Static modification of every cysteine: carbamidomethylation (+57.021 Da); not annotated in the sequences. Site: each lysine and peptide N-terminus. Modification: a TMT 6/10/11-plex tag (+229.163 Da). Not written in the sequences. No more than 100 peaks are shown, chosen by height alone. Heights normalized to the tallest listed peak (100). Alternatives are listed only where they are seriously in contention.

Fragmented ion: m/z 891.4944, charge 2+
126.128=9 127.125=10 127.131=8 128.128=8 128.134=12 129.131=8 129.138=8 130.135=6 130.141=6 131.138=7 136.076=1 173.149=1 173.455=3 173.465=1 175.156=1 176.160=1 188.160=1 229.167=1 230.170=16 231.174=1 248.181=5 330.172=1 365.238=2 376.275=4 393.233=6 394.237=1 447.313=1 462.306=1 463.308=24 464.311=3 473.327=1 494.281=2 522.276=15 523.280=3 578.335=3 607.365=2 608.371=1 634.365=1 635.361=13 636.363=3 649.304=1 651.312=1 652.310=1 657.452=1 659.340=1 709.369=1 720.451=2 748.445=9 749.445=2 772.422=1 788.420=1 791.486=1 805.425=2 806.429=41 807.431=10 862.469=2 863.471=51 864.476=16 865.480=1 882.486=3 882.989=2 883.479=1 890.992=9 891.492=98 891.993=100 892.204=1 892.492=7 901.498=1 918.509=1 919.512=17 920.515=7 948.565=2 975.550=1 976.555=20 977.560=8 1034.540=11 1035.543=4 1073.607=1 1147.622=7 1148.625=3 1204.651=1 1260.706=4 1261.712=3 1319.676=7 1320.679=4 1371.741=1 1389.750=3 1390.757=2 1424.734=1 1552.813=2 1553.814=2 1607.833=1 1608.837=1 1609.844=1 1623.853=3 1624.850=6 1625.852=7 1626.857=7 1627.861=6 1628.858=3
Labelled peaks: 376.275 -> y1 | 463.308 -> y2 | 578.335 -> y3 | 709.369 -> y4 | 806.429 -> y5 | 919.512 -> y6 | 1034.540 -> y7 | 1147.622 -> y8 | 1260.706 -> y9 | 1389.750 -> y10 | 393.233 -> b1 | 522.276 -> b2 | 635.361 -> b3 | 748.445 -> b4 | 863.471 -> b5 | 976.555 -> b6 | 1073.607 -> b7 | 1204.651 -> b8 | 1319.676 -> b9 | 788.420 -> y5-H2O | 901.498 -> y6-H2O | 1371.741 -> y10-H2O | 365.238 -> a1 | 494.281 -> a2 | 607.365 -> a3 | 720.451 -> a4 | 948.565 -> a6 | 882.486 -> precursor-H2O(2+) | 891.492 -> precursor(2+) | 136.076 -> imm Y | 230.170 -> whole tag | 126.128 -> tag reporter | 127.125 -> tag reporter | 127.131 -> tag reporter | 128.128 -> tag reporter | 128.134 -> tag reporter | 129.131 -> tag reporter | 129.138 -> tag reporter | 130.135 -> tag reporter | 130.141 -> tag reporter | 131.138 -> tag reporter | 231.174 -> whole tag iso1 | 394.237 -> b1 iso1 | 464.311 -> y2 iso1 | 523.280 -> b2 iso1 | 608.371 -> a3 iso1 | 636.363 -> b3 iso1 | 749.445 -> b4 iso1 | 807.431 -> y5 iso1 | 864.476 -> b5 iso1 | 865.480 -> b5 iso2 | 882.989 -> precursor-H2O(2+) iso1 | 891.993 -> precursor(2+) iso1 | 892.492 -> precursor(2+) iso2 | 920.515 -> y6 iso1 | 977.560 -> b6 iso1 | 1035.543 -> y7 iso1 | 1148.625 -> y8 iso1 | 1261.712 -> y9 iso1 | 1320.679 -> b9 iso1 | 1390.757 -> y10 iso1
Proposed peptide: YELIDIPMDSK
Conf.: 99%
Mass error: +3.1 ppm; Intensity explained: 89%; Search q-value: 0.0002; Source protein: Sperm-associated microtubule inner protein 4 (SPMIP4, Q8N865); Protein positions: 204-214; Observed mass: 1780.974 Da

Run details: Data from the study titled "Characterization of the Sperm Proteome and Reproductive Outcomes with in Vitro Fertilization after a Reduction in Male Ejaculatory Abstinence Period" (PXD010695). organism=Homo sapiens. Sample conditions: material: sperm from semen; clinical group: normal. Protein cleavage by trypsin. The instrument was Orbitrap Fusion, and the fragmentation method was HCD.